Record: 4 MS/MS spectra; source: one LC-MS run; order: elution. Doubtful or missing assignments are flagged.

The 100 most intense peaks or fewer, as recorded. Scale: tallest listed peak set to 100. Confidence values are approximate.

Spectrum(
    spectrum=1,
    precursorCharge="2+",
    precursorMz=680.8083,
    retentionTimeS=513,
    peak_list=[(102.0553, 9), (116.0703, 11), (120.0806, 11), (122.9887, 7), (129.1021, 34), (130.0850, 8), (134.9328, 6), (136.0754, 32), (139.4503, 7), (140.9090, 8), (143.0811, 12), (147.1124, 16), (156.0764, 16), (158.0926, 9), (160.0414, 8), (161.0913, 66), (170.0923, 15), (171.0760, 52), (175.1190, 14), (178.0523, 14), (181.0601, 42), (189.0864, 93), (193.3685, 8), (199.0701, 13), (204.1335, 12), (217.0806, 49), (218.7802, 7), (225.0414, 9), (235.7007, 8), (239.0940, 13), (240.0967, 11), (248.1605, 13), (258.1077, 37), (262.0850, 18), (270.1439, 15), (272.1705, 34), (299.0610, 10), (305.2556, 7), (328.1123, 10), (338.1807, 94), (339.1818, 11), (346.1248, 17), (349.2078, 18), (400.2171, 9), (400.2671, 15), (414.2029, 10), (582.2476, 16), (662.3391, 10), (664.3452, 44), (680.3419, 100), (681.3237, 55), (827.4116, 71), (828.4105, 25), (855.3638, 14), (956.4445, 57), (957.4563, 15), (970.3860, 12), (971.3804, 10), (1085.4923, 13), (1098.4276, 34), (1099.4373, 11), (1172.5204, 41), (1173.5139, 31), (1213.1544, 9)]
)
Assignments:
- 147.1124: y1 +K
- 248.1605: y2 +T
- 349.2078: y3 +T
- 664.3452: y6 +S[Formyl]SI
- 827.4116: y7 +Y
- 414.2029: y7²⁺
- 956.4445: y8 +E
- 1085.4923: y9 +E
- 1172.5204: y10 +S
- 189.0864: b2 +TS
- 129.1021: y1-H2O
- 130.0850: y1-NH3
- 171.0760: b2-H2O
- 258.1077: b3-H2O
- 161.0913: a2
- 199.0701: internal SE-H2O
- 217.0806: internal SE
- 328.1123: internal SEE-H2O
- 346.1248: internal SEE
- 102.0553: E immonium
- 136.0754: Y immonium
- 828.4105: y7 isotope
- 957.4563: y8 isotope
- 1173.5139: y10 isotope
Leading candidate: TSSEEYS[Formyl]SITTK (0.45); or TSSEEYSS[Formyl]ITTK (0.45)
Same sequence; the site is what is uncertain.

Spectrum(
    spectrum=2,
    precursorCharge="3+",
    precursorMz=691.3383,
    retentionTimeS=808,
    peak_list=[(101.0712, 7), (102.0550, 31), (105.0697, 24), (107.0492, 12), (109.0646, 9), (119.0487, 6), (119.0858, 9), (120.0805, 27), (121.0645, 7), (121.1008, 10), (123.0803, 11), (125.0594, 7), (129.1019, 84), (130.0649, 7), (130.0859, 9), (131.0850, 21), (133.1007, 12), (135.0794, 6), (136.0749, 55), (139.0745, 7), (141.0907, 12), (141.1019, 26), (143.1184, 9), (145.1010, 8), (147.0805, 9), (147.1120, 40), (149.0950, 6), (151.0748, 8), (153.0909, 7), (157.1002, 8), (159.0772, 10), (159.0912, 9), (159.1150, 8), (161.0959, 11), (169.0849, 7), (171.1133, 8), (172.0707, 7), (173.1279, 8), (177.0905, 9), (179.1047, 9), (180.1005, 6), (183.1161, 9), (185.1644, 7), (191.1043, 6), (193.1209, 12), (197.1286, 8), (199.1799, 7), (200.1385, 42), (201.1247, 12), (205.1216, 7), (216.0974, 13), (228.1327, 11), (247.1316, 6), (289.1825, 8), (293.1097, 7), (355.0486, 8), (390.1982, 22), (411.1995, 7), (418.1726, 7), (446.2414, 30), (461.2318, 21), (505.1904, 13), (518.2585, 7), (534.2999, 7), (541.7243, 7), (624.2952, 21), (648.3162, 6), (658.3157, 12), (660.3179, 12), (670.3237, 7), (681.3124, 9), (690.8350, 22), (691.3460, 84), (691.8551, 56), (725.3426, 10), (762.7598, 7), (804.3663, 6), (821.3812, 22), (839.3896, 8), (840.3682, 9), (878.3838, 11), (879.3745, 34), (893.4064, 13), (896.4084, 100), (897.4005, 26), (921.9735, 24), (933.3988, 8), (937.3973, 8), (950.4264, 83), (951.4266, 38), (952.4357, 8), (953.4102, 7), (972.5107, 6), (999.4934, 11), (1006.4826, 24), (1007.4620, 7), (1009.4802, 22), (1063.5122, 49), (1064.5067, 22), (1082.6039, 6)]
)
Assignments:
- 147.1120: y1 +K
- 390.1982: y3 +NE
- 461.2318: y4 +A
- 624.2952: y5 +Y
- 725.3426: y6 +T
- 839.3896: y7 +N
- 896.4084: y8 +G
- 1009.4802: y9 +L
- 446.2414: b3 +[Carbamidomethyl]-KLM[Oxidation]
- 658.3157: b5 +PD
- 821.3812: b6 +Y
- 411.1995: b6²⁺
- 950.4264: b7 +E
- 1063.5122: b8 +I
- 129.1019: y1-H2O
- 130.0859: y1-NH3
- 130.0649: y2-NH3²⁺
- 878.3838: y8-H2O
- 879.3745: y8-NH3
- 141.1019: b2-H2O²⁺
- 804.3663: b6-NH3
- 933.3988: b7-NH3
- 143.1184: internal LG-CO
- 171.1133: internal LG
- 172.0707: internal GN
- 216.0974: internal NT
- 293.1097: internal YE
- 505.1904: internal PDYE
- 102.0550: E immonium
- 136.0749: Y immonium
- 951.4266: b7 isotope
- 952.4357: b7 2nd isotope
- 1064.5067: b8 isotope
Leading candidate: [Carbamidomethyl]-KLM[Oxidation]PDYEILGNTYANEK (0.45); or K[Carbamidomethyl]LM[Oxidation]PDYEILGNTYANEK (0.10); or KLM[Oxidation]PD[Carbamidomethyl]YEILGNTYANEK (0.05)
Same sequence; the site is what is uncertain.

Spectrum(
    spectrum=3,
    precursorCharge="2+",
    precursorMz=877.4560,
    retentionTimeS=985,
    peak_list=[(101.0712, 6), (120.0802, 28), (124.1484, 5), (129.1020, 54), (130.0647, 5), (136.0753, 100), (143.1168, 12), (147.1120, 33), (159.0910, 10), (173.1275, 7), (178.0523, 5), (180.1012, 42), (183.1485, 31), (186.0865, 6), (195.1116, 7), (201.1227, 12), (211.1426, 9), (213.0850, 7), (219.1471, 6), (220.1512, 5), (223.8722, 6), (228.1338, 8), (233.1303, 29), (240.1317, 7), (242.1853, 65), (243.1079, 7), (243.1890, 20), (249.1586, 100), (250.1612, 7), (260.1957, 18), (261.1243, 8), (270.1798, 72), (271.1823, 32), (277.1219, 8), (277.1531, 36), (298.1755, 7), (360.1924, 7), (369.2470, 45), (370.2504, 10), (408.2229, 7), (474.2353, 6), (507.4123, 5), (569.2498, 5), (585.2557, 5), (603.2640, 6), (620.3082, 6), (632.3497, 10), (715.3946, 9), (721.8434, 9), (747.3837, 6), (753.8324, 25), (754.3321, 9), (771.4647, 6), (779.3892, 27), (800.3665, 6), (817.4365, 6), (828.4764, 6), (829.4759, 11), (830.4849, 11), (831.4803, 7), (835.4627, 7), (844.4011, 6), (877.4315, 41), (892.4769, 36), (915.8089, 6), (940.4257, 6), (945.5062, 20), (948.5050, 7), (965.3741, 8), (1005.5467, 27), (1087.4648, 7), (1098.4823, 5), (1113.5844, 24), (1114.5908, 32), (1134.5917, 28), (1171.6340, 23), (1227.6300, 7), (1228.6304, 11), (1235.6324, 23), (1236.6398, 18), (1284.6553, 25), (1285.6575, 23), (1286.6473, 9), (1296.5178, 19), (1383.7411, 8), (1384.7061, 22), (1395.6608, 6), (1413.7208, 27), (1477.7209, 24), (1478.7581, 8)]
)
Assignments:
- 147.1120: y1 +K
- 260.1957: y2 +L
- 632.3497: y5 +SD[Carbamidomethyl]I
- 779.3892: y6 +M[Oxidation]
- 892.4769: y7 +I
- 1005.5467: y8 +L
- 1134.5917: y9 +E
- 1235.6324: y10 +T
- 1477.7209: y13 +GGQ
- 277.1531: b2 +YL
- 620.3082: b6
- 129.1020: y1-H2O
- 242.1853: y2-H2O
- 715.3946: y6-CH4SO
- 828.4764: y7-CH4SO
- 603.2640: b6-NH3
- 844.4011: b8-H2O
- 249.1586: a2
- 228.1338: internal LGG
- 243.1079: internal GGQ
- 101.0712: Q immonium
- 136.0753: Y immonium
- 243.1890: y2-H2O isotope
- 250.1612: a2 isotope
- 1236.6398: y10 isotope
Leading candidate: YLGGQTELIM[Oxidation]SD[Carbamidomethyl]ILK (0.70)

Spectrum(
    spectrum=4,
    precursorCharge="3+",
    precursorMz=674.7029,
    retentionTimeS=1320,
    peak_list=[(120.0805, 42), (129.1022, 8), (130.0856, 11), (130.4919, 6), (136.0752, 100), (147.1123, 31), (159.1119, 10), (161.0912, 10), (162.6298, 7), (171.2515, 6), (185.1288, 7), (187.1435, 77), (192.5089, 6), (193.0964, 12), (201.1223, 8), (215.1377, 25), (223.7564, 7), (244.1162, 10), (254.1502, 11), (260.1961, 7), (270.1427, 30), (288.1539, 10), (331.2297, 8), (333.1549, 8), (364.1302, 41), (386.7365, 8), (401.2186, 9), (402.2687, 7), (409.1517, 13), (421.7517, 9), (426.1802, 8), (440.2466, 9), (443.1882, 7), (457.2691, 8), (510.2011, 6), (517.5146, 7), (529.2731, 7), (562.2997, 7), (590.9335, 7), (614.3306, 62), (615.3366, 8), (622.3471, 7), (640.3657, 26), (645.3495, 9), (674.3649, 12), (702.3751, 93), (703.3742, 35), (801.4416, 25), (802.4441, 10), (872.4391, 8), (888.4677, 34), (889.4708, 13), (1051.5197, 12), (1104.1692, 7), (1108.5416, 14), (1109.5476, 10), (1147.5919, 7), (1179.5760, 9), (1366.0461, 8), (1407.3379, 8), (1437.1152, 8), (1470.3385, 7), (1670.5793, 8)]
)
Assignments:
- 147.1123: y1 +K
- 260.1961: y2 +I
- 331.2297: y3 +A
- 402.2687: y4 +A
- 645.3495: y6 +QD
- 702.3751: y7 +G
- 801.4416: y8 +V
- 401.2186: y8²⁺
- 888.4677: y9 +S
- 1051.5197: y10 +Y
- 1108.5416: y11 +G
- 1179.5760: y12 +A
- 288.1539: b3 +TSV
- 129.1022: y1-H2O
- 130.0856: y1-NH3
- 270.1427: b3-H2O
- 440.2466: b5-H2O
- 640.3657: b7-H2O
- 161.0912: a2
- 674.3649: p³⁺
- 185.1288: internal IA
- 201.1223: internal SI
- 136.0752: Y immonium
- 703.3742: y7 isotope
- 802.4441: y8 isotope
- 889.4708: y9 isotope
- 1109.5476: y11 isotope
Leading candidate: TSVVASIIAAGYSVGQDAAIK selected as M+1 (0.99)
Explained intensity: 53%

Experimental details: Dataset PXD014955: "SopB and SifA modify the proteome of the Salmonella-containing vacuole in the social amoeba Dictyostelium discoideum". The study covers Dictyostelium discoideum and Salmonella enterica subsp. enterica serovar Typhimurium str. 14028S. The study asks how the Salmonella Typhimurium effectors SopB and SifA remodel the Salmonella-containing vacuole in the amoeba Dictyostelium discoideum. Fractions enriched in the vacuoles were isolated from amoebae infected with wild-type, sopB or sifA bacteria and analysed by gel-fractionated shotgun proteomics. Vacuole-enriched fractions run on NuPAGE 4-12% gel, each lane cut into 10 slices, reduced, alkylated, in-gel trypsin digestion, C18 desalting; nano-LC (EASY-nLC 1000, 15 cm C18, 30 min gradient) on Q Exactive Plus, DDA top-10 HCD. Conditions of this sample: fraction: gel slice 7. Peptides were produced with trypsin as the protease. Fragmentation mode: HCD.